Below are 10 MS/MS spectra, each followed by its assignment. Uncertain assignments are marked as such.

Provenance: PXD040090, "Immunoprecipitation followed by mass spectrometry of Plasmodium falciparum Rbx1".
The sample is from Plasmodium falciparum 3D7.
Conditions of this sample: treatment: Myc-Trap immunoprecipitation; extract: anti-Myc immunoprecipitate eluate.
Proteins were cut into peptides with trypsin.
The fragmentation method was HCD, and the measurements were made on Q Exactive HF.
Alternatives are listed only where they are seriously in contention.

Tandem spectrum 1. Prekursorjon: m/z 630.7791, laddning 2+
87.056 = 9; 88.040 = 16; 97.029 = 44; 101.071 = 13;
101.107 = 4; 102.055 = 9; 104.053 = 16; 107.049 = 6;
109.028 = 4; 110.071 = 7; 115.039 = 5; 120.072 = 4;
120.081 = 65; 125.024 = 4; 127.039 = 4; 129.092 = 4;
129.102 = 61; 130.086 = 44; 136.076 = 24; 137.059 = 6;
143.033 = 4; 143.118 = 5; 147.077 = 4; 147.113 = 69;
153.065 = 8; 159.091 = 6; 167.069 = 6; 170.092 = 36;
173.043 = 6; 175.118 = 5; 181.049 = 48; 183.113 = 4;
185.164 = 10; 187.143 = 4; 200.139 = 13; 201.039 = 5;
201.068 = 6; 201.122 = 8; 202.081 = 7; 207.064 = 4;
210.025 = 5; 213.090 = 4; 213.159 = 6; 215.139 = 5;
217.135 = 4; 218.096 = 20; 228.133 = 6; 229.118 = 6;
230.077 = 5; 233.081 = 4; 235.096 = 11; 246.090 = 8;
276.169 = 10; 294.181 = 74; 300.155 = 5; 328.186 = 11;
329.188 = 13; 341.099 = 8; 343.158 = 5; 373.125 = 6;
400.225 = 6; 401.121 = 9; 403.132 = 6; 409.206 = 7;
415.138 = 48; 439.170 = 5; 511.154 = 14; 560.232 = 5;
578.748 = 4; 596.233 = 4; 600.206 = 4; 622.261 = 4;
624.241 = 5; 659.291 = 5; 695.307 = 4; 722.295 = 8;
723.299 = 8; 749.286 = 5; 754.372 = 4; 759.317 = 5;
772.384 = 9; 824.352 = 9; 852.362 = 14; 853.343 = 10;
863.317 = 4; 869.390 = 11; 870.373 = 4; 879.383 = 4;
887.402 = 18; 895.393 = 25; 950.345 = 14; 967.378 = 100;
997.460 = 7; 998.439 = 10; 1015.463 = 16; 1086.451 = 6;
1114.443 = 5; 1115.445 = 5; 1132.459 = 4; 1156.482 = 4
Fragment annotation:
87.056 a1
88.040 imm(D)
101.071 imm(Q)
101.107 imm(K)
102.055 imm(E)
104.053 imm(M)
120.081 imm(F)
129.102 y1-H2O
130.086 y1-NH3
147.113 y1
185.164 int(LV-CO)
201.122 int(VE-CO)
213.159 int(LV)
218.096 a2
229.118 int(VE)
246.090 b2
276.169 y2-H2O
294.181 y2
409.206 y3
511.154 b4
622.261 precursor-NH3++
624.241 b5
723.299 b6
824.352 a7
852.362 b7
869.390 y7-H2O
870.373 y7-NH3
887.402 y7
950.345 b8-NH3
967.378 b8
997.460 y8-H2O
998.439 y8-NH3
1015.463 y8
1086.451 a9
1114.443 b9
1115.445 b9 isotope
Sequence: NMQDLVEDFK with a sodium ion in place of a proton (+21.982 Da); the site is not settled (prob. 90%)

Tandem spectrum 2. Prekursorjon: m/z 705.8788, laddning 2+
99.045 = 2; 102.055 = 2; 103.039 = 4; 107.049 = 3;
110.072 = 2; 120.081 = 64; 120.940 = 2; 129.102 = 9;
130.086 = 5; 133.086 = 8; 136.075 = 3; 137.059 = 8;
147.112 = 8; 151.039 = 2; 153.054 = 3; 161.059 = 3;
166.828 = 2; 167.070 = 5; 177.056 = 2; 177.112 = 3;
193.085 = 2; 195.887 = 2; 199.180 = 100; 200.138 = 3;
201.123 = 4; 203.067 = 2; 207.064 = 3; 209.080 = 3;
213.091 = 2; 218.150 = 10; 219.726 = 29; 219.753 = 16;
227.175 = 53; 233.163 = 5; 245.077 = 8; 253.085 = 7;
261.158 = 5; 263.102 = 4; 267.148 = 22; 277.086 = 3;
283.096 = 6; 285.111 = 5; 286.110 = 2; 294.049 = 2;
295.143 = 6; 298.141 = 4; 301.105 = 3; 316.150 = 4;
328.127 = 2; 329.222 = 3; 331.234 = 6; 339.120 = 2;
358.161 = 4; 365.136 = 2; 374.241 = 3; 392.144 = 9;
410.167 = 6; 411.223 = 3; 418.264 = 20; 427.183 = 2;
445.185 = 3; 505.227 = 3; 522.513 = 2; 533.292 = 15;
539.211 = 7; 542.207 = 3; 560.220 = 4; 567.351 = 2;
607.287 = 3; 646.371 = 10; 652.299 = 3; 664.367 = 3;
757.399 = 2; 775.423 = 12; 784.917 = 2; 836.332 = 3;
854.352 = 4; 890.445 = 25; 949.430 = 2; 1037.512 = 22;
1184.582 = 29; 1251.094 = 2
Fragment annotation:
102.055 imm(E)
120.081 imm(F)
129.102 y1-H2O
130.086 y1-NH3
147.112 y1
199.180 a2
200.138 y2-H2O
201.123 y2-NH3
203.067 int(DS)
218.150 y2
227.175 b2
233.163 int(IF-CO)
245.077 int(DE)
261.158 int(IF)
263.102 int(FD)
267.148 int(FF-CO)
295.143 int(FF)
298.141 int(IDS-H2O)
316.150 int(IDS)
331.234 y3
358.161 int(DEI)
374.241 b3
392.144 int(FDE)
410.167 int(FFD)
418.264 y4
505.227 int(FDEI)
533.292 y5
539.211 int(FFDE)
646.371 y6
757.399 y7-H2O
775.423 y7
890.445 y8
1037.512 y9
1184.582 y10
Sequence: IIFFDEIDSLAK (prob. 99%)
Share of listed intensity explained: 72%

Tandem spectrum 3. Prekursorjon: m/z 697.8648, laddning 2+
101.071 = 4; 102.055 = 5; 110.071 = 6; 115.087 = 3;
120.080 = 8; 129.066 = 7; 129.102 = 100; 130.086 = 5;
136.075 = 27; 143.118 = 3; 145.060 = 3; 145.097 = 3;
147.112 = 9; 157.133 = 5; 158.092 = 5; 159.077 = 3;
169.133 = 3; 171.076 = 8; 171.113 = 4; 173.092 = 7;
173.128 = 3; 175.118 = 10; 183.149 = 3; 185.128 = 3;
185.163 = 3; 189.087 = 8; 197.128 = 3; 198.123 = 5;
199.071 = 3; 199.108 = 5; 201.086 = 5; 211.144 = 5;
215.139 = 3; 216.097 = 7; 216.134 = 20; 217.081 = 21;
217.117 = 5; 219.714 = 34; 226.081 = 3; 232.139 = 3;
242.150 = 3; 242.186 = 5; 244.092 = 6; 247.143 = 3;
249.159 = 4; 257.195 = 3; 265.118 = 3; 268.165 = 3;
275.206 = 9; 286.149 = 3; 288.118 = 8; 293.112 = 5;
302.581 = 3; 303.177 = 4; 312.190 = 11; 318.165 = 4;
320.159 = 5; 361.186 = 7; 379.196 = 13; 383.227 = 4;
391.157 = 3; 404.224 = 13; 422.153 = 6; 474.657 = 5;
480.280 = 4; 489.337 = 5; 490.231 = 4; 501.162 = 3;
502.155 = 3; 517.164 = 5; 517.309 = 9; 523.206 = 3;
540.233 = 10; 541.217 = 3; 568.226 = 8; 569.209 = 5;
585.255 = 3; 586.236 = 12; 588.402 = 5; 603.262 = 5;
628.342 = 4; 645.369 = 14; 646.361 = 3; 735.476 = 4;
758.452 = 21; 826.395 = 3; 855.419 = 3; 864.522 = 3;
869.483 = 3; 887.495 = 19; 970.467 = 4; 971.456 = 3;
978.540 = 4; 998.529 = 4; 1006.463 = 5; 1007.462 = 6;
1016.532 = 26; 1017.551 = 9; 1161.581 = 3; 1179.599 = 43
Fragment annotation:
101.071 imm(Q)
102.055 imm(E)
136.075 imm(Y)
158.092 y1-NH3
175.118 y1
198.123 b2-H2O
199.108 b2-NH3
216.134 b2
232.139 y2
286.149 y3-NH3
303.177 y3
361.186 b3-H2O
379.196 b3
404.224 y4
422.153 int(YEE)
490.231 b4-H2O
517.309 y5
628.342 y6-NH3
645.369 y6
758.452 y7
869.483 y8-H2O
887.495 y8
998.529 y9-H2O
1016.532 y9
1161.581 y10-H2O
1179.599 y10
Sequence: SKYEELQITAGR (prob. 99%)
Share of listed intensity explained: 36%

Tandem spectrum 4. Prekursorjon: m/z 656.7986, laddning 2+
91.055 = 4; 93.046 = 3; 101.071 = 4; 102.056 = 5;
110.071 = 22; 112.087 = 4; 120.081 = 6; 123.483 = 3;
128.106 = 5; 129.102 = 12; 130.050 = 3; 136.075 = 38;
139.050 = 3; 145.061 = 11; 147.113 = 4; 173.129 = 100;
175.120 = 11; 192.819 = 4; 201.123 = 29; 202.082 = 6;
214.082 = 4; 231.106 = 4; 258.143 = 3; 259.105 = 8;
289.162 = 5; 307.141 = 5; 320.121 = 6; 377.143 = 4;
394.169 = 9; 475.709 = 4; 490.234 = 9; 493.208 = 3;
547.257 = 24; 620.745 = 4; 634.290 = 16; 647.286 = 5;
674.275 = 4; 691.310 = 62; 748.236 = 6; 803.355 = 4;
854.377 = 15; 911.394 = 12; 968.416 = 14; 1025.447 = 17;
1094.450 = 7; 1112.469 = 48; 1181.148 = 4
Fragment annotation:
112.087 imm(R-NH3)
136.075 imm(Y)
145.061 int(SG)
173.129 a2
175.120 y1
201.123 b2
202.082 int(SGG)
258.143 int(ISG)
259.105 int(SGGG)
289.162 y3
475.709 y12-H2O++
490.234 y6
547.257 y7
634.290 y8
691.310 y9
854.377 y10
911.394 y11
968.416 y12
1025.447 y13
1094.450 y14-H2O
1112.469 y14
Sequence: SISGGGYGSGGGSGGR (prob. 99%)
Share of listed intensity explained: 76%

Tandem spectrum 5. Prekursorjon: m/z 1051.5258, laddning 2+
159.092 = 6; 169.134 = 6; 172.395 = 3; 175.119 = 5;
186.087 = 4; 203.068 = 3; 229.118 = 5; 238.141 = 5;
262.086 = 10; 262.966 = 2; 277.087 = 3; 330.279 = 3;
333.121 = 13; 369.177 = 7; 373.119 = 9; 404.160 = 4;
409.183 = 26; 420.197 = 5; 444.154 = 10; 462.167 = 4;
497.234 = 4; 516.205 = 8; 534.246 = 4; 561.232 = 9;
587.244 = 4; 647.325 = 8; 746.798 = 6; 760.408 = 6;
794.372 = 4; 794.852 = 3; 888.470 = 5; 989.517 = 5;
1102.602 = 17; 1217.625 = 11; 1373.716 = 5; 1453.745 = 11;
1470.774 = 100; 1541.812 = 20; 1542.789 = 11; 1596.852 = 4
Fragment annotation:
175.119 y1
186.087 int(NA)
229.118 b2
262.086 int(M(ox)N)
277.087 int(EM(ox))
333.121 int(M(ox)NA)
369.177 int(PGVD)
404.160 int(M(ox)NAA)
420.197 y3
462.167 int(EM(ox)NA)
497.234 b5-CH4SO
534.246 y4
561.232 b5
647.325 y5
760.408 y6
888.470 y7
989.517 y8
1102.602 y9
1217.625 y10
1373.716 y12
1453.745 y13-NH3
1470.774 y13
1541.812 y14
Sequence: VEM(ox)NAAPGVDLTQLLNNMR (prob. 99%)
Share of listed intensity explained: 70%

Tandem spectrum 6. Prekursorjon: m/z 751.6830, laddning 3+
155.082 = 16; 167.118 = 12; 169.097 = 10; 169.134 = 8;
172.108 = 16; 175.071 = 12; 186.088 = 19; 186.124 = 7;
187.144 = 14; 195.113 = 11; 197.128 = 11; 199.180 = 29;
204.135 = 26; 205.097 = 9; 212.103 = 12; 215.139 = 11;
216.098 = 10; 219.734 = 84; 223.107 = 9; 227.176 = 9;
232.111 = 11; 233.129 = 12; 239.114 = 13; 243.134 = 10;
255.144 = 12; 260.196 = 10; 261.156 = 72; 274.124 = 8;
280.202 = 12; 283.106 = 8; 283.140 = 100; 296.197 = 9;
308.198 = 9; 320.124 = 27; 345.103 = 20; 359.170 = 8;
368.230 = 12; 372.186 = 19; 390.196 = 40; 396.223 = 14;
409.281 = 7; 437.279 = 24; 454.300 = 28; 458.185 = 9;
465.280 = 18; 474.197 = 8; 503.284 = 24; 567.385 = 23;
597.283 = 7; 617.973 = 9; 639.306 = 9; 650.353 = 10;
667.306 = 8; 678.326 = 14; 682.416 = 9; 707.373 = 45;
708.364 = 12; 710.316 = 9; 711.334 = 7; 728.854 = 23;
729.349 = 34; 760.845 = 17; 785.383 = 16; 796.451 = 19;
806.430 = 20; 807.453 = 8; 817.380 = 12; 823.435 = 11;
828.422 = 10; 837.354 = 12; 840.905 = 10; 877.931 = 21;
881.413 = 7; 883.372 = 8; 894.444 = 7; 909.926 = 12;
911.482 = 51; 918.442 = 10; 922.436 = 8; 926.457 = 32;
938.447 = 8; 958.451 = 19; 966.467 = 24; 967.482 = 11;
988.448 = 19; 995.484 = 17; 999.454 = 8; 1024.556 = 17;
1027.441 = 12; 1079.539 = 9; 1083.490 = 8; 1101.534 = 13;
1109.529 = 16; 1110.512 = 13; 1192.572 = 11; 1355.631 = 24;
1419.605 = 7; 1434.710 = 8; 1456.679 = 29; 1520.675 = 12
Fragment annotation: none made
Sequence: no confident match

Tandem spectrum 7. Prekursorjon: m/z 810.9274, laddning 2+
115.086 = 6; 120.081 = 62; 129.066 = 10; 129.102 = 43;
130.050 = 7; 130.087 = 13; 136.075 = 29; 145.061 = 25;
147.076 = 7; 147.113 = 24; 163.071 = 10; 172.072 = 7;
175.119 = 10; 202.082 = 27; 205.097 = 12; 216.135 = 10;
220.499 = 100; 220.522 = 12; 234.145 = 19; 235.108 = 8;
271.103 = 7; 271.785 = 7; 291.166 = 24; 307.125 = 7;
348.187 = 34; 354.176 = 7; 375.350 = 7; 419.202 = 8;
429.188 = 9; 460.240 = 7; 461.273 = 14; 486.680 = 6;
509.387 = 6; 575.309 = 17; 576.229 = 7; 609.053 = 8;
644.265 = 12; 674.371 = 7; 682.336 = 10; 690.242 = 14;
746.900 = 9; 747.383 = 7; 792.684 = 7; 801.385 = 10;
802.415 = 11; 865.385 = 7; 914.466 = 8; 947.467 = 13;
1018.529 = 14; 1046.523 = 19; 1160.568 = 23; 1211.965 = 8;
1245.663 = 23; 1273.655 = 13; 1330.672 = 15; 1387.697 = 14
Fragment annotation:
120.081 imm(F)
129.066 b2
129.102 y1-H2O
130.087 y1-NH3
145.061 int(GS)
147.113 y1
172.072 int(GGG)
202.082 int(GGS)
205.097 int(GF)
216.135 y2-H2O
234.145 y2
291.166 y3
348.187 y4
429.188 b6-H2O
461.273 y5
575.309 y6
674.371 y7
746.900 y16++
802.415 precursor-NH3++
947.467 b11
1046.523 b12
1160.568 b13
1245.663 a14
1273.655 b14
1330.672 b15
1387.697 b16
Sequence: GAGGGFGSRSLVNLGGSK (prob. 90%)
Share of listed intensity explained: 58%

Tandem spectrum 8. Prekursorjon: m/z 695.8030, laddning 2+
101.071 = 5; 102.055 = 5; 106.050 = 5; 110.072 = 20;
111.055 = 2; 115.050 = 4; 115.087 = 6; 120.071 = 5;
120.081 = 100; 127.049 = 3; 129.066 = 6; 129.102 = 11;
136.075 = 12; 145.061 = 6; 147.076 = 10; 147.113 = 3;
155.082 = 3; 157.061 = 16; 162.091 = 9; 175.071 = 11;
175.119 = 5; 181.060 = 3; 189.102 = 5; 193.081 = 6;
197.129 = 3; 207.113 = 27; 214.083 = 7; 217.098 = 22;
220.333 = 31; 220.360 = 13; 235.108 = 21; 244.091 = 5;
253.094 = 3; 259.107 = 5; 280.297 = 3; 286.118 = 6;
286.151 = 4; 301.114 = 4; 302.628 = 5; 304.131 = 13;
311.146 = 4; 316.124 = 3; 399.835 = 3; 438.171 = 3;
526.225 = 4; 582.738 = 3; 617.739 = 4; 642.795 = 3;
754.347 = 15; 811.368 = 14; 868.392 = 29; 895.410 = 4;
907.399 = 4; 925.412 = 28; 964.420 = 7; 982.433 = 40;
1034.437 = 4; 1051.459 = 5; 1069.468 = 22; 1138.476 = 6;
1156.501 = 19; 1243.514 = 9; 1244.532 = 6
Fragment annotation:
106.050 y1
115.050 int(GG)
120.081 imm(F)
127.049 int(SG-H2O)
145.061 int(SG)
175.071 y2-H2O
193.081 y2
207.113 a2
217.098 b2-H2O
235.108 b2
304.131 b3-H2O
526.225 y13-H2O++
754.347 y8
811.368 y9
868.392 y10
907.399 y11-H2O
925.412 y11
964.420 b12
982.433 y12
1051.459 y13-H2O
1069.468 y13
1138.476 y14-H2O
1156.501 y14
1243.514 y15
Sequence: FSSSGGGGGGGRFSSS (prob. 99%)
Share of listed intensity explained: 63%

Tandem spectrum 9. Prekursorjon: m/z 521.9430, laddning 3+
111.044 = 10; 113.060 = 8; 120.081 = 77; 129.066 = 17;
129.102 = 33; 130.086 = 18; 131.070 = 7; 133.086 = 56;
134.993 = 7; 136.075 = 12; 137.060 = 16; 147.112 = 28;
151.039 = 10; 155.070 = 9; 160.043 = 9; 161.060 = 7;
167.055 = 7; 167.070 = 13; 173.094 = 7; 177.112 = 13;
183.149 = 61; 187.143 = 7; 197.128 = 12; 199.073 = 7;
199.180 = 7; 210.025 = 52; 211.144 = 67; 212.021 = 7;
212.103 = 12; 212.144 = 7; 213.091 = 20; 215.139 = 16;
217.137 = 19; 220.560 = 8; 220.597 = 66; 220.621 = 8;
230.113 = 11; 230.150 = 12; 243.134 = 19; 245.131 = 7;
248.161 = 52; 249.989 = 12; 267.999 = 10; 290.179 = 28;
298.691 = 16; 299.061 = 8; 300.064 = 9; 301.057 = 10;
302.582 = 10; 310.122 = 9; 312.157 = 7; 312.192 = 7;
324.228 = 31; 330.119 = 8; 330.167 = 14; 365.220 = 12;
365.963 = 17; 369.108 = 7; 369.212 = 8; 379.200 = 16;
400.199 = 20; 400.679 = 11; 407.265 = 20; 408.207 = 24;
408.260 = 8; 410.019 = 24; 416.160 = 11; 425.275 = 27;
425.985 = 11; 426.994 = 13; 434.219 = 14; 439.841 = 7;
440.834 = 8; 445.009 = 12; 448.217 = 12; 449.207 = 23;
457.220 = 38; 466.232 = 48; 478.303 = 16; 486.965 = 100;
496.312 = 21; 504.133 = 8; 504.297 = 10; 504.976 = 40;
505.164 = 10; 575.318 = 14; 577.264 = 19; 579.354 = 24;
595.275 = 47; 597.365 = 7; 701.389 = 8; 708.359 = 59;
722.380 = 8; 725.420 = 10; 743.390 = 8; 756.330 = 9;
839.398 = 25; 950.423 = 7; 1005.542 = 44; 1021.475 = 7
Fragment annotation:
129.102 y1-H2O
130.086 y1-NH3
147.112 y1
183.149 a2
211.144 b2
230.150 y2-H2O
248.161 y2
312.157 int(LES-H2O)
324.228 b3
330.167 int(LES)
379.200 y3
407.265 b4-H2O
425.275 b4
448.217 y4-H2O
449.207 y4-NH3
466.232 y4
478.303 b5-H2O
496.312 b5
577.264 y5-H2O
579.354 b6-H2O
595.275 y5
597.365 b6
708.359 y6
725.420 b7
839.398 y7
950.423 y8-NH3
Sequence: PIITATQMLESMTK (prob. 99%)
Share of listed intensity explained: 37%

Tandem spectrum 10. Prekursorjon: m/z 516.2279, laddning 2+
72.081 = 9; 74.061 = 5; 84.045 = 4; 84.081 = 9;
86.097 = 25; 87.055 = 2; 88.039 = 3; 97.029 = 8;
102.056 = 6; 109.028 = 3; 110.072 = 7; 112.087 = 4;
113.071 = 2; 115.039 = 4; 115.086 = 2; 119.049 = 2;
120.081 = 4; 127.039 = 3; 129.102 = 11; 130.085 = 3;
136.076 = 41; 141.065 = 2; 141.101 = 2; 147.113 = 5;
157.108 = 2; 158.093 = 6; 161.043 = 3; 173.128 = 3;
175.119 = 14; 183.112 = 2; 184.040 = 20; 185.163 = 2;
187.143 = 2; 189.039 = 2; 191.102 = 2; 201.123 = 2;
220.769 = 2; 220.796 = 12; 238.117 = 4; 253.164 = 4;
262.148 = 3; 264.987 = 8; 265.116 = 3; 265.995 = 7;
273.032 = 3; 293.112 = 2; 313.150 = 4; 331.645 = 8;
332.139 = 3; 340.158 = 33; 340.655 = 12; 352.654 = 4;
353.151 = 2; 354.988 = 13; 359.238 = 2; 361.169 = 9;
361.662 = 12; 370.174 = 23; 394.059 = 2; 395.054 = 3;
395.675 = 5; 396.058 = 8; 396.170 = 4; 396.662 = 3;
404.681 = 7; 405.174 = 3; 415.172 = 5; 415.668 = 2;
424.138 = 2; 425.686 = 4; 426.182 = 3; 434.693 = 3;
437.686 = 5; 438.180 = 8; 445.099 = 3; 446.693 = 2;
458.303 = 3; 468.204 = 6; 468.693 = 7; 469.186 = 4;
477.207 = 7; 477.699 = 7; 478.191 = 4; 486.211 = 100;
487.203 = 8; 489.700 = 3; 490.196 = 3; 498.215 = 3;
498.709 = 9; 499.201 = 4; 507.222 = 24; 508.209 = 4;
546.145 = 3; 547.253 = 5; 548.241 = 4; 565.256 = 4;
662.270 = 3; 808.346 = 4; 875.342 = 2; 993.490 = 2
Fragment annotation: none made
Sequence: unassigned